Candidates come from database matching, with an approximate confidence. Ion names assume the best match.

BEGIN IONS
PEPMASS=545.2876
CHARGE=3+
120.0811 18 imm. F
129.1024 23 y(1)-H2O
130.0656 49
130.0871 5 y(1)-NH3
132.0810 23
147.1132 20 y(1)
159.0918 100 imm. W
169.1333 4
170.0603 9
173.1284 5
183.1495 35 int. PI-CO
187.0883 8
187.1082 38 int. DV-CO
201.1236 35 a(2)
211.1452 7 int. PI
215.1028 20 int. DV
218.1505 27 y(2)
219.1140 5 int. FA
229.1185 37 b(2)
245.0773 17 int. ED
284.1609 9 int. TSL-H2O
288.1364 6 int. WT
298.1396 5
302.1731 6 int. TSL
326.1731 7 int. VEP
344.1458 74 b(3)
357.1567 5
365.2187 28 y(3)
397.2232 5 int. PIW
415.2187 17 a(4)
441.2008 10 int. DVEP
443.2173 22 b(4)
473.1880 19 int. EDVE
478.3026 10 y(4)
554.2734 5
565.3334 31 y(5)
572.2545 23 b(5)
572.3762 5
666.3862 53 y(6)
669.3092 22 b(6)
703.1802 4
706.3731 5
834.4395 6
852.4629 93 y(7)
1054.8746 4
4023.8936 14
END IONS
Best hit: VEDVEPIWTSLFAK
Posterior probability: 0.99
Other contenders: n/a
Elemental formula: C77H116N16O23
Bond coverage: 12 of 13
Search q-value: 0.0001
Stretches of unproven order: V1-E2

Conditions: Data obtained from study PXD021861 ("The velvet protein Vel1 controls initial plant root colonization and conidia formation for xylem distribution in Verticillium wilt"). Biological source: Verticillium dahliae JR2. Recorded for this sample: strain: JR2; material: mycelium; medium: potato dextrose medium; time: 72 h growth; extract: GFP-Trap affinity pull-down. The digest was prepared with trypsin. Acquisition instrument: Q Exactive HF. Where isotope peaks gave a fragment's charge, it was converted to its singly charged m/z.